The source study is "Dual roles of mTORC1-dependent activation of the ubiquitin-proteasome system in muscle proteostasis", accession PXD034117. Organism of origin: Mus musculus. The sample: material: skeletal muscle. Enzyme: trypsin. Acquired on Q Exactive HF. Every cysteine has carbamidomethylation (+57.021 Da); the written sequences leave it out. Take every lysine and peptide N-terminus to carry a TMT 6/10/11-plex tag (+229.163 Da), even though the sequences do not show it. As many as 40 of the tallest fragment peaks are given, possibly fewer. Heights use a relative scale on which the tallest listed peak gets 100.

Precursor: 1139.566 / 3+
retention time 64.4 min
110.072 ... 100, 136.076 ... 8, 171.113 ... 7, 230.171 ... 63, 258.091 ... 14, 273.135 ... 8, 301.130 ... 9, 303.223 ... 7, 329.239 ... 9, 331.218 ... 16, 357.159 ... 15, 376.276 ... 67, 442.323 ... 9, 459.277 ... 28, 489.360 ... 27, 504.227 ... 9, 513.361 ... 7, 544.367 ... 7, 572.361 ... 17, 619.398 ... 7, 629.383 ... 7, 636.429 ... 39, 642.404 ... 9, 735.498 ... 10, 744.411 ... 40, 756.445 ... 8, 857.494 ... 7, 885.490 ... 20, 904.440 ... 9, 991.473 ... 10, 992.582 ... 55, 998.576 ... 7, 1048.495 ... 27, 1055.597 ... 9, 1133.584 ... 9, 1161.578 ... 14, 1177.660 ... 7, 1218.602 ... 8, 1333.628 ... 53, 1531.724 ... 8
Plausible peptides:
* TQLGDCSGIGDPTHYGYSTGQPCVFIK (very high)
PTMs: only the fixed ones; Molecular formula: C144[13C]8H232N36[15N]2O47S2; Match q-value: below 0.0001; Organism: Mus musculus; Neutral mass: 3415.676 Da; Residues whose order the peaks leave open: P12-T13, H14-T19, G20-Q21, P22-C23
Interpreted peaks:
376.276 y1
489.360 y2
636.429 y3
735.498 y4
992.582 y6
1177.660 y8
331.218 b1
459.277 b2
572.361 b3
629.383 b4
744.411 b5
904.440 b6
991.473 b7
1048.495 b8
1161.578 b9
1218.602 b10
1333.628 b11
1531.724 b13
619.398 y3-NH3
303.223 a1
544.367 a3
1133.584 a9
171.113 int LG
258.091 int PC
273.135 int HY-CO
301.130 int HY
357.159 int PCV
504.227 int PCVF
110.072 Imm-H
136.076 Imm-Y
230.171 whole tag